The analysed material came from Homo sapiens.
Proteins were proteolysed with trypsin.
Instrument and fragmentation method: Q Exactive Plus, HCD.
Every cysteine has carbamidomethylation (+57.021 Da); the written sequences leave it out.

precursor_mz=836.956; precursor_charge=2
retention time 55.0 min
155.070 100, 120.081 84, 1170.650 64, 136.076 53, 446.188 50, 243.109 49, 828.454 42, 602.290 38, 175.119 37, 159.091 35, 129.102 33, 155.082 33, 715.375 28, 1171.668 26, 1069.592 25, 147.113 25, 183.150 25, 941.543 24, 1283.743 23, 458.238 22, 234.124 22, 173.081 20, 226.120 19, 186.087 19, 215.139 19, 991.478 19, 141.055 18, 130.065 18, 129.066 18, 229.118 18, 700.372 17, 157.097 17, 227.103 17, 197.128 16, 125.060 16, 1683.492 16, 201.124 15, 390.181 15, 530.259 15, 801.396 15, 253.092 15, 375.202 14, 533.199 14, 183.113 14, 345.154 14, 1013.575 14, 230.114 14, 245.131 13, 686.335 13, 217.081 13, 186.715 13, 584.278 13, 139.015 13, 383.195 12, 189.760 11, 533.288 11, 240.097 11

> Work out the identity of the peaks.
120.081  imm F
129.066  b2
226.120  internal-PGA
243.109  b3
375.202  internal-NFL
390.181  b4
446.188  y5
584.278  y6-H2O
602.290  y6
715.375  y7
828.454  y8
941.543  y9
1069.592  y10
1170.650  y11
1283.743  y12

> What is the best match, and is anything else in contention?
GANFLTQILLRPGASD
ID confidence: 0.99
Competing matches: none close

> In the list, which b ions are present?
b2, b3 and b4.